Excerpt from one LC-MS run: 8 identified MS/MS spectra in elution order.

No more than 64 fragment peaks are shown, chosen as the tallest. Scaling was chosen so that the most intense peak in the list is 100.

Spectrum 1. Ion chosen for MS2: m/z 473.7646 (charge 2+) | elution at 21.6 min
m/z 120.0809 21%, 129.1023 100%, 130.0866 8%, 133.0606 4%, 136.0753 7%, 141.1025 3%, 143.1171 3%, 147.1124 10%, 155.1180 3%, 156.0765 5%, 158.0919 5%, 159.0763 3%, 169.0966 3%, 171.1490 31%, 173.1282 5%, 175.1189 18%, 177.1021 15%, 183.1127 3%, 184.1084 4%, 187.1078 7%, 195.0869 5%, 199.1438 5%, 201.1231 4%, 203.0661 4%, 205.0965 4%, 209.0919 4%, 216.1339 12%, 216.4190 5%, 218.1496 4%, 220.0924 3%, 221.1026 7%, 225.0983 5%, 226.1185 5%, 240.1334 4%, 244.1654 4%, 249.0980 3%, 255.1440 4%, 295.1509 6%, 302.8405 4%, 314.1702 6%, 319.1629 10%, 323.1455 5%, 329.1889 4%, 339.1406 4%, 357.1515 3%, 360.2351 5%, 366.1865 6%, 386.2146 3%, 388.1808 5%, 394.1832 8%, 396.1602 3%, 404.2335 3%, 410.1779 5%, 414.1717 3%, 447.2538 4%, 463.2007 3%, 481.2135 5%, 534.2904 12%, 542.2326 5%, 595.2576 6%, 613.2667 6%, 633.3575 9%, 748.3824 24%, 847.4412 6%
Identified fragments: 129.1023 = y1-H2O+, 171.1490 = a2+, 748.3824 = y7+, 534.2904 = y5+, 147.1124 = y1+, 319.1629 = y3+, 633.3575 = y6+, 130.0866 = y1-NH3+, 366.1865 = y7-NH3++, 314.1702 = b3+, 847.4412 = y8+, 199.1438 = b2+, 388.1808 = internal SKGD, 447.2538 = y4+
Possible sequences: {"VVDVSKGDK": 0.99}
Error: +1.6 ppm

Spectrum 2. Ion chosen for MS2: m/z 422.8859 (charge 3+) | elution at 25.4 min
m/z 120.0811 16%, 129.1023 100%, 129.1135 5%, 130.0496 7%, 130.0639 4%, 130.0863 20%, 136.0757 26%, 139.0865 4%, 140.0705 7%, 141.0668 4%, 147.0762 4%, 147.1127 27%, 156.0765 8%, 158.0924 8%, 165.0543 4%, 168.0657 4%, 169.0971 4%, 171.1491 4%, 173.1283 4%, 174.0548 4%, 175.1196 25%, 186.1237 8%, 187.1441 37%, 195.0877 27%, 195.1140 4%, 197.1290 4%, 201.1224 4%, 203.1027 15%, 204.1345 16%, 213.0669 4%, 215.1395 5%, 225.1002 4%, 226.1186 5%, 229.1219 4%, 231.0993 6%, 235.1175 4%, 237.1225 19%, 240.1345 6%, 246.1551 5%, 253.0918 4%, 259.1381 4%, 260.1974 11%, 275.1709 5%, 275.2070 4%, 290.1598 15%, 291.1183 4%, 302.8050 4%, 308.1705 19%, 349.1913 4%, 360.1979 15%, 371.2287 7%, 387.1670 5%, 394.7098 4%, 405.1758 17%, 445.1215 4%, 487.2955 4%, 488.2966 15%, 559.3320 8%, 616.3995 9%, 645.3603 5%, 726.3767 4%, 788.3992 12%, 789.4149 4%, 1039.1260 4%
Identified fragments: 187.1441 = a2+, 136.0757 = immonium Y, 175.1196 = y1+, 360.1979 = y4+, 488.2966 = y5+, 788.3992 = y8+, 158.0924 = y1-NH3+, 559.3320 = y6+, 215.1395 = b2+, 246.1551 = y2+, 129.1135 = immonium R, 197.1290 = b2-H2O+, 394.7098 = y8++
Possible sequences: {"TLTYNDAKGGAR": 0.99}
Error: -0.4 ppm

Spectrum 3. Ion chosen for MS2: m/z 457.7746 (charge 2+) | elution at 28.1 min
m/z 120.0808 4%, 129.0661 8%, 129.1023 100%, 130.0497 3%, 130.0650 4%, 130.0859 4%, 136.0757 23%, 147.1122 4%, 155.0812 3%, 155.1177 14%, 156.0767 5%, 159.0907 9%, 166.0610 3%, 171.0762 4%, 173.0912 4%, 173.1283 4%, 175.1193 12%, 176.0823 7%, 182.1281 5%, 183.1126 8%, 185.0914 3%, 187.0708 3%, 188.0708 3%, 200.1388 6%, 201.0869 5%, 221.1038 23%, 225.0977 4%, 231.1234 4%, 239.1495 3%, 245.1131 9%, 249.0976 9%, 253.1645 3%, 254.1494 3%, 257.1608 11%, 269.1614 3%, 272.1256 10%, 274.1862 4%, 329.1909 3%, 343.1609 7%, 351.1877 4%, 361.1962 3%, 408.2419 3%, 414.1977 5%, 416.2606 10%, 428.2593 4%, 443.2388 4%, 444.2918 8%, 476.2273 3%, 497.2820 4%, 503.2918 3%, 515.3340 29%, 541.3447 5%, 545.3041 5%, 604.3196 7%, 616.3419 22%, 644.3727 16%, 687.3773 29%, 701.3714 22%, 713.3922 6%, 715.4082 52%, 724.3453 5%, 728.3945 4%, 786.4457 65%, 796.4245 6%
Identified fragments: 786.4457 = y8+, 715.4082 = y7+, 515.3340 = y5+, 644.3727 = y6+, 257.1608 = y2-NH3+, 272.1256 = internal AAE, 444.2918 = y4+, 183.1126 = b2-NH3+, 343.1609 = internal AAEA, 200.1388 = b2+, 182.1281 = b2-H2O+, 274.1862 = y2+, 254.1494 = b3-NH3+, 253.1645 = b3-H2O+
Possible sequences: {"KAAEAAVRV": 0.99}
Error: +0.1 ppm

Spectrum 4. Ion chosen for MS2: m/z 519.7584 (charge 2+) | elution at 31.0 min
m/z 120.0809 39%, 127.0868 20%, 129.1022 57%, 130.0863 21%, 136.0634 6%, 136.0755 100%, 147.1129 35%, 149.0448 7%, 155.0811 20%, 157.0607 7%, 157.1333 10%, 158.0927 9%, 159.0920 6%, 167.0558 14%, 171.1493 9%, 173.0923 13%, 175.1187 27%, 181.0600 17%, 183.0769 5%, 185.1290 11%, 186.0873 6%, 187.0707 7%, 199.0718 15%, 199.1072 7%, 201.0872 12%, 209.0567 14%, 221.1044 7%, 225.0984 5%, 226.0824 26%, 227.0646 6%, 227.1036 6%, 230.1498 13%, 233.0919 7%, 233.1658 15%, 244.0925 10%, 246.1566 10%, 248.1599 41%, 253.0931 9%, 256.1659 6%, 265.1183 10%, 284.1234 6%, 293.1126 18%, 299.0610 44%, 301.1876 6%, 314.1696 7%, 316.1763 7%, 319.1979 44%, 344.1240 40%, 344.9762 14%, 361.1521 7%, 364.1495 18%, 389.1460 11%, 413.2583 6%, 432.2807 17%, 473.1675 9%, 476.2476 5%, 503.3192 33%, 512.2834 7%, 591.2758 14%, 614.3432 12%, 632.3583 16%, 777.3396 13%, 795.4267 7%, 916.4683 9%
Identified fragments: 136.0755 = immonium Y, 129.1022 = y1-H2O+, 319.1979 = y3+, 248.1599 = y2+, 147.1129 = y1+, 503.3192 = y5+, 226.0824 = b2-H2O+, 130.0863 = y1-NH3+, 364.1495 = internal YEA, 432.2807 = y4+, 632.3583 = y6+, 230.1498 = y2-H2O+, 389.1460 = b3-H2O+, 244.0925 = b2+, 314.1696 = internal EAI, 795.4267 = y7+, 256.1659 = internal AIA, 227.0646 = b2-NH3+, 301.1876 = y3-H2O+
Possible sequences: {"ENYEAIATK": 0.99}
Error: -0.7 ppm

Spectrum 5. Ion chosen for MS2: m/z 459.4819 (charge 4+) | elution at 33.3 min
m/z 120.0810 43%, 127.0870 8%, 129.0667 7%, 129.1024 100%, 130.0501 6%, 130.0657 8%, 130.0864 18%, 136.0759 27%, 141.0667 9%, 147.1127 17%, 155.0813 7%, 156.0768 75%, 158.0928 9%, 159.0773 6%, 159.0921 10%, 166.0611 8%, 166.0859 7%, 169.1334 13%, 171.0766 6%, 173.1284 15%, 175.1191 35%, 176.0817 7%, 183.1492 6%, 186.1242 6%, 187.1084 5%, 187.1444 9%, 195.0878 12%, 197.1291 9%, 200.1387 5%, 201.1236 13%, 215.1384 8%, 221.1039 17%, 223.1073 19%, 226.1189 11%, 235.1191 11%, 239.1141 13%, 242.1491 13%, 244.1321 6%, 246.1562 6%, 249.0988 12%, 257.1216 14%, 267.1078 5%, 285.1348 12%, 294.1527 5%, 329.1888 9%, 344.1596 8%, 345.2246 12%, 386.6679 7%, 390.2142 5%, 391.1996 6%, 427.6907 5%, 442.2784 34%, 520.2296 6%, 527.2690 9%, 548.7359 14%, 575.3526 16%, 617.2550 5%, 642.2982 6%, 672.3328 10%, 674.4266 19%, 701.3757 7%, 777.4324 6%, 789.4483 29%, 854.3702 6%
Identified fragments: 175.1191 = y1+, 442.2784 = y4+, 548.7359 = b10++, 345.2246 = y3+, 672.3328 = b6+, 141.0667 = b2-H2O+, 158.0928 = y1-NH3+, 246.1562 = y2+, 159.0773 = b2+, 520.2296 = b9++
Possible sequences: {"ASDRELHDDGPVTPVAR": 0.99}
Error: +0.8 ppm

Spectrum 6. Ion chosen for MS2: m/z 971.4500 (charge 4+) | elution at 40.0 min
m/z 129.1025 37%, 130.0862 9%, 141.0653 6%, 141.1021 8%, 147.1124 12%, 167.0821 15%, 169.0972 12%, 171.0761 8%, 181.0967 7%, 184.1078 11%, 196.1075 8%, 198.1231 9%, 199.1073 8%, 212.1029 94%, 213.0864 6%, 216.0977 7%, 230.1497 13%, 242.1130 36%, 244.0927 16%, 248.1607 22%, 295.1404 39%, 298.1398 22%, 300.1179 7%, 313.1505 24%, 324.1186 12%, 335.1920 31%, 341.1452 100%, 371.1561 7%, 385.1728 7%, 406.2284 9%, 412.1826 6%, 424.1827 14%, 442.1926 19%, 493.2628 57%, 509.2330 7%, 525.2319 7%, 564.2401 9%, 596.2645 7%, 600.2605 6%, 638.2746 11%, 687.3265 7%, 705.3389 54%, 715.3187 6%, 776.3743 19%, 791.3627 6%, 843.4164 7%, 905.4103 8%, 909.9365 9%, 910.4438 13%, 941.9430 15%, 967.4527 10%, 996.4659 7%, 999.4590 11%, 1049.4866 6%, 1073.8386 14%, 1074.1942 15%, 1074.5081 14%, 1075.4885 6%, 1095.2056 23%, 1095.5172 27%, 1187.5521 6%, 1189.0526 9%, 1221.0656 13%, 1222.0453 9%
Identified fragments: 341.1452 = internal PNE, 493.2628 = y5+, 705.3389 = y7+, 295.1404 = internal TPN-H2O, 129.1025 = y1-H2O+, 242.1130 = b3-H2O+, 335.1920 = y3+, 313.1505 = internal TPN, 248.1607 = y2+, 298.1398 = internal EPA, 442.1926 = internal TPNE, 776.3743 = y8+, 941.9430 = y19++, 1221.0656 = y25++, 230.1497 = y2-H2O+, 147.1124 = y1+, 999.4590 = y20++, 638.2746 = internal PNEPAE, 967.4527 = y20-CH4SO++, 1189.0526 = y25-CH4SO++, 130.0862 = y1-NH3+, 406.2284 = y4+, 905.4103 = y9+, 300.1179 = internal PDS, 509.2330 = internal PNEPA, 687.3265 = y7-H2O+, 385.1728 = internal PAES, 371.1561 = internal APDS, 412.1826 = internal NEPA, 1075.4885 = y22-H2O++, 141.0653 = b2-H2O+, 791.3627 = y16++, 600.2605 = b6+
Possible sequences: {"ASTPNEPAESGTATKGSEAVDSTLGRASASM[Oxidation]EAPDSASTK": 0.90}
Error: +0.0 ppm

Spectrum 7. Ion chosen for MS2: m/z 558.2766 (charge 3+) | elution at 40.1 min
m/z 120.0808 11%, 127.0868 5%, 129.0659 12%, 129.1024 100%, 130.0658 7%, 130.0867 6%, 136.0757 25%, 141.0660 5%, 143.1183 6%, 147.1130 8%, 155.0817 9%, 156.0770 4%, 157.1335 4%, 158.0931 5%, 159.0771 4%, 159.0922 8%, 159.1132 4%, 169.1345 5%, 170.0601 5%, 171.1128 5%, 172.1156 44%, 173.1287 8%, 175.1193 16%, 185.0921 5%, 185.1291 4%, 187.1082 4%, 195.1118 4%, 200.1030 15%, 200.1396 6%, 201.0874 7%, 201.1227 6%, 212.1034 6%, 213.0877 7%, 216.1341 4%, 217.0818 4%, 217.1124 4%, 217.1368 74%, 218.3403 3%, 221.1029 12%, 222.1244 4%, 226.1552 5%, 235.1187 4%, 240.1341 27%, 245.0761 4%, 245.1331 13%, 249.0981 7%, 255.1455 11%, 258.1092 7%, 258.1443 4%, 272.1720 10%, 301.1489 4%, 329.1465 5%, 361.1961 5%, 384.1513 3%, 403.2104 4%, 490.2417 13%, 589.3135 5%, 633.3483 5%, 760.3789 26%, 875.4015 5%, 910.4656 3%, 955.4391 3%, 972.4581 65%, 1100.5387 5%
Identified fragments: 217.1368 = a2+, 972.4581 = y9+, 760.3789 = y7+, 175.1193 = y1+, 200.1030 = internal AGA, 245.1331 = b2+, 490.2417 = y4+, 255.1455 = y2-NH3+, 272.1720 = y2+, 258.1092 = internal GAE, 158.0931 = y1-NH3+, 875.4015 = y8+, 589.3135 = y5+, 329.1465 = internal AGAE, 1100.5387 = y10+, 301.1489 = internal NVS, 403.2104 = y3+, 384.1513 = internal PDGN, 955.4391 = y9-NH3+
Possible sequences: {"MLAGAEKPDGNVSMPR": 0.99}
Error: +0.4 ppm

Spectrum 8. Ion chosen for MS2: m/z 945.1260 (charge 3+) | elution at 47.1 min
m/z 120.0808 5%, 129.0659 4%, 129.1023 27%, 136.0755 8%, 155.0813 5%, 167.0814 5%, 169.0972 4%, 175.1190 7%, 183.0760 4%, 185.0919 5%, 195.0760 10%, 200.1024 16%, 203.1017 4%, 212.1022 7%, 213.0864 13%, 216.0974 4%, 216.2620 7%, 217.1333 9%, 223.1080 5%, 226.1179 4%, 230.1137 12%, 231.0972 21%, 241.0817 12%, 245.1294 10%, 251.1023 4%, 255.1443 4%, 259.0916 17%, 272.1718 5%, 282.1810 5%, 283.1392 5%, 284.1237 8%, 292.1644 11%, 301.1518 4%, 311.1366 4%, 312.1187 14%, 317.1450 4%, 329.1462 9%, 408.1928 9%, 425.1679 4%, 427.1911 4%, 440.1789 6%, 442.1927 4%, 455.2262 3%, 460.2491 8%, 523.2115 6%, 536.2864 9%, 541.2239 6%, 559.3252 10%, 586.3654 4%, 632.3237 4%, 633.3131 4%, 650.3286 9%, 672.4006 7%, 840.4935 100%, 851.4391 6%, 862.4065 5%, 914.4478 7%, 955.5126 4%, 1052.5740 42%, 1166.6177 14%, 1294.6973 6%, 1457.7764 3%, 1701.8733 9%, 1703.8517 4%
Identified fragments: 840.4935 = y8+, 1052.5740 = y10+, 231.0972 = a2+, 259.0916 = b2+, 200.1024 = internal AQ, 1166.6177 = y11+, 312.1187 = b3-H2O+, 213.0864 = internal PD, 230.1137 = internal QT, 241.0817 = b2-H2O+, 292.1644 = internal YK, 245.1294 = internal PF, 559.3252 = y5+, 650.3286 = internal PFYKN, 1701.8733 = y15+, 408.1928 = internal PFY, 217.1333 = internal PF-CO, 329.1462 = internal EAQ, 536.2864 = internal PFYK, 284.1237 = internal DPA, 136.0755 = immonium Y, 460.2491 = y4+, 672.4006 = y6+, 212.1022 = internal NP, 175.1190 = y1+, 541.2239 = b5-H2O+, 440.1789 = b4-H2O+, 1294.6973 = y12+, 851.4391 = y15++, 167.0814 = internal SP-H2O, 282.1810 = internal PAL, 272.1718 = y2+, 185.0919 = internal SP, 120.0808 = immonium F, 283.1392 = internal AQT-H2O, 955.5126 = y9+, 169.0972 = internal PA, 226.1179 = internal QP, 216.0974 = internal QS, 301.1518 = internal AQT, 255.1443 = y2-NH3+, 311.1366 = internal FY, 317.1450 = internal TQS, 455.2262 = internal KNPD, 1457.7764 = y13+
Possible sequences: {"EEAQTETQSQPFYKNPDPALVTSPR": 0.99}
Error: -0.2 ppm

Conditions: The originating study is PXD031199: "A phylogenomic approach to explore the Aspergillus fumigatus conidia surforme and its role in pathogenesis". Trypsin shaving of the conidial surface of four Aspergillus species (A. fumigatus, A. fischeri, A. oerlinghausenensis, A. lentulus) in resting and swollen (4 h germinated) conidia. The aim is to find surface proteins unique to A. fumigatus. Three biological replicates per species. Trypsin shaving of 1e9 conidia for 5 min at 37 C, filtered, acidified, dried; nanoLC (C18, 90 min gradient) on Q Exactive HF, Top15 DDA, positive mode. Conditions of this sample: material: conidial surface peptides (trypsin shaving); medium: potato dextrose agar. The peptides result from digestion with trypsin. The experiment used Q Exactive HF as its mass spectrometer.